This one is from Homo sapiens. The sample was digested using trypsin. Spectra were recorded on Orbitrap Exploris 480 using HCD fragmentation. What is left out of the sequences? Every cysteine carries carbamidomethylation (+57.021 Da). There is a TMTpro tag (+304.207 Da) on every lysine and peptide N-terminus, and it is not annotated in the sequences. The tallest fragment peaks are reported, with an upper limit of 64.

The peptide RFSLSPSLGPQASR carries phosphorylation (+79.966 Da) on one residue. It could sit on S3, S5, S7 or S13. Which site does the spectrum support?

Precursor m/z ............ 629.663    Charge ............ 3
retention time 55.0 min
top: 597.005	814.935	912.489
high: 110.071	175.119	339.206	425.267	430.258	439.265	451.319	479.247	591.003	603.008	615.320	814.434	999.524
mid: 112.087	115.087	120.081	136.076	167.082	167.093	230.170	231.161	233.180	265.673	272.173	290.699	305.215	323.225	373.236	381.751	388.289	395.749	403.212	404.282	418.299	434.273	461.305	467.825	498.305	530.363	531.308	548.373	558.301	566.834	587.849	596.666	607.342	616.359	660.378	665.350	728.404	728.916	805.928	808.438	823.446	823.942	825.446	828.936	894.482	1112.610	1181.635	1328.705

S3 is the site: RFS(ph)LSPSLGPQASR. Ion(s) y(10) at 999.524 and y(11) at 1112.610: match for S3, no match for S5. Localization to S3 is in line with y(9) at 912.489, y(10) at 999.524 and y(11) at 1112.610; localization to S7 is not. What is seen for y(6) at 615.320, y(9) at 912.489 and y(10) at 999.524 fits S3 and does not fit S13.

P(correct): 0.99
Peak labels: 112.09 -> imm R-NH3 | 120.08 -> imm F | 175.12 -> y(1) | 231.16 -> b(1) 2+ | 305.22 -> intact tag | 339.21 -> b(3)-H3PO4 2+ | 395.75 -> b(4)-H3PO4 2+ | 439.27 -> b(5)-H3PO4 2+ | 479.25 -> b(5)-H2O 2+ | 531.31 -> b(7)-H3PO4 2+ | 558.30 -> y(5) | 587.85 -> b(8)-H3PO4 2+ | 597.01 -> p-H3PO4 3+ | 615.32 -> y(6) | 616.36 -> b(9)-H3PO4 2+ | 665.35 -> b(9) 2+ | 728.40 -> y(7) | 728.92 -> b(11)-H3PO4 2+ | 894.48 -> y(9)-H2O | 912.49 -> y(9) | 999.52 -> y(10) | 1112.61 -> y(11) | 1181.64 -> y(12)-H3PO4 | 1328.71 -> y(13)-H3PO4